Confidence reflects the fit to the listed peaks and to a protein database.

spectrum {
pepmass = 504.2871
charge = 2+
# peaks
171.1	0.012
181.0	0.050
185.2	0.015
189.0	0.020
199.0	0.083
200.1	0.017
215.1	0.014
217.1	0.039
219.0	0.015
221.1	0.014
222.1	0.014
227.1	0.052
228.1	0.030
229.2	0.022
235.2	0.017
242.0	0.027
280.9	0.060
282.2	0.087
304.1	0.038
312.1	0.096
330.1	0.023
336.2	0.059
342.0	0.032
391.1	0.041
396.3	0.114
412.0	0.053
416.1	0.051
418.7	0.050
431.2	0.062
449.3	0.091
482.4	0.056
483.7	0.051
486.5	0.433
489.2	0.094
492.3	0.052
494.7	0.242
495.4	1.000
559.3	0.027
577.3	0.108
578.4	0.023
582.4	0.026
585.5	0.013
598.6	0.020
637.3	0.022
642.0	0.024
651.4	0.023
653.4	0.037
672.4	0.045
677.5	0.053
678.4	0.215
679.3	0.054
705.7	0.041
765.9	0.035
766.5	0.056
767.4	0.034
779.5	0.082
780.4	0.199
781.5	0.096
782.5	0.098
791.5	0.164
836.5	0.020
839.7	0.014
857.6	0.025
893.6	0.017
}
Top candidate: DTLTQLNAK[Label:2H(4)] (almost certain, 99%)
Mods: a SILAC label on K9
Theoretical neutral mass: 1006.5597 Da
Mass error: -0.0 ppm
Matched intensity: 46%
Backbone bonds with an ion: 6 of 8
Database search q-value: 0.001
Source protein: Utrophin (UTRN, P46939)
Residues: 1948-1956
Measured neutral mass: 1006.560 Da
Stretches of unproven order: D1-T2, A8-K9
Labelled peaks: 495.4 = precursor-H2O++; 678.4 = y6+; 791.5 = y7+; 396.3 = y7++; 577.3 = y5+; 312.1 = b3-H2O+; 449.3 = y4+; 199.0 = b2-H2O+; 431.2 = b4+; 336.2 = y3+; 679.3 = y6+ isotope; 672.4 = b6+; 217.1 = b2+; 559.3 = b5+; 578.4 = y5+ isotope; 330.1 = b3+; 222.1 = y2+

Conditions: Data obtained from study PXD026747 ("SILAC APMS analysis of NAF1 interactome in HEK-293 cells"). Sample source (organism): Homo sapiens. The protease here was trypsin. Tandem mass spectra were obtained on LTQ Orbitrap Elite. Fragment m/z values are accurate only to about 0.5.